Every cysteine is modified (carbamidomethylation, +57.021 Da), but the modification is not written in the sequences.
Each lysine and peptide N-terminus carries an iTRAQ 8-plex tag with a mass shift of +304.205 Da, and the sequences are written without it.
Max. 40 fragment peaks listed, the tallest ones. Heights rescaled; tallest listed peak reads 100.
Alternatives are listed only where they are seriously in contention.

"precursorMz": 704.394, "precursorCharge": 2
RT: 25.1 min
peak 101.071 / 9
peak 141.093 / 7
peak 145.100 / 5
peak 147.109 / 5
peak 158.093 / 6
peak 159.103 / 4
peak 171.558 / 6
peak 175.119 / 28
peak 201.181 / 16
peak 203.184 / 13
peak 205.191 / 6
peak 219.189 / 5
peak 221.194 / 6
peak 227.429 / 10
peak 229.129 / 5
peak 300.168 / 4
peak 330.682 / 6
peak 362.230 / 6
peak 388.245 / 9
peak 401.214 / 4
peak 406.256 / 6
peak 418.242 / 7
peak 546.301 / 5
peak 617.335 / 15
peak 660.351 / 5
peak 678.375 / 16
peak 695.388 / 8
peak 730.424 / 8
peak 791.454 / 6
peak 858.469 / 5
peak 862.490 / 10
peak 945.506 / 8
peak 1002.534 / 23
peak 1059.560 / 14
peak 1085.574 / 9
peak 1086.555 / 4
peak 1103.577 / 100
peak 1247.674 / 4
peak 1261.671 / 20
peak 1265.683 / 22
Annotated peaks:
ion	m/z
y(1)	175.119
y(10)	1002.534
b(4)	678.375
y(6)	617.335
b(6)	862.490
Q immonium	101.071
y(9)	945.506
precursor-H2O^2	695.388
y(7)	730.424
y(4)	418.242
b(5)	791.454
b(1)	406.256
y(1)-NH3	158.093
y(8)	858.469
b(4)-H2O	660.351
y(2)-NH3	229.129
y(5)	546.301
y(4)-NH3	401.214
y(3)-NH3	300.168
Candidate sequences:
* TGSQLAQTAAR | 99%
Explained intensity: 39% | Source protein: FUN14 domain-containing protein 2 (FUNDC2, A0A452F9J1) | Organism: Capra hircus | Stretches of unproven order: T8-A10

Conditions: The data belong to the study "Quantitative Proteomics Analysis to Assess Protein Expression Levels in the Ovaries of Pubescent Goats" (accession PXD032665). The sample is from Capra hircus. Sample details: strain: Anhui white goat; material: ovary; itraq mix: prepubertal and pubertal ovaries. Proteins were proteolysed with trypsin. Instrument of acquisition: Q Exactive HF.